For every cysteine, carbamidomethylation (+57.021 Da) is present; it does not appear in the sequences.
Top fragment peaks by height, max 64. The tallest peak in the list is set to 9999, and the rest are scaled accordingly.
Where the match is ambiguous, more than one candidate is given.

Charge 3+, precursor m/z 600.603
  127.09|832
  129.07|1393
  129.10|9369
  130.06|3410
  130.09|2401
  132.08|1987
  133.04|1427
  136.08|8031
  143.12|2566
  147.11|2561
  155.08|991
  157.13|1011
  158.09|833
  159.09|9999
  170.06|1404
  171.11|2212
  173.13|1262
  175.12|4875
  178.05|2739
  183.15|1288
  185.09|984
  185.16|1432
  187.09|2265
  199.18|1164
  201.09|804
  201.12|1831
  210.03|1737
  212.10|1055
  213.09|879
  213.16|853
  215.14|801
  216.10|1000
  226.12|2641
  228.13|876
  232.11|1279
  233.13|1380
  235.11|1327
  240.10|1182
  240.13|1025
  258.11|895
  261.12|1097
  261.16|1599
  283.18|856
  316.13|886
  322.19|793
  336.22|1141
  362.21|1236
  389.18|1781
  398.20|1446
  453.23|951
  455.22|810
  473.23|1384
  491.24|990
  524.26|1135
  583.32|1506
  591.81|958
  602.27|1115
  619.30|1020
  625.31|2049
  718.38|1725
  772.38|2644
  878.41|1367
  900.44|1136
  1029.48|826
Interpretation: WESAYVWCVQETNK
Est. probability: 99%
Other possibilities: none
Calculated mass: 1798.7985 Da
Matched intensity: 38%
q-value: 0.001
Neutral mass: 1798.787 Da
Fragment ions: 147.11 y1, 261.16 y2, 362.21 y3, 491.24 y4, 619.30 y5, 718.38 y6, 878.41 y7, 316.13 b2, 129.10 y1-H2O, 130.09 y1-NH3, 473.23 y4-H2O, 133.04 imm. C(cam), 136.08 imm. Y, 159.09 imm. W

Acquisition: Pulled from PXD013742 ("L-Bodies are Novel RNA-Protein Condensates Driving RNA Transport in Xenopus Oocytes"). The sample was obtained from Xenopus laevis. The protein sample was treated with trypsin for digestion. What were the spectra measured on? Q Exactive.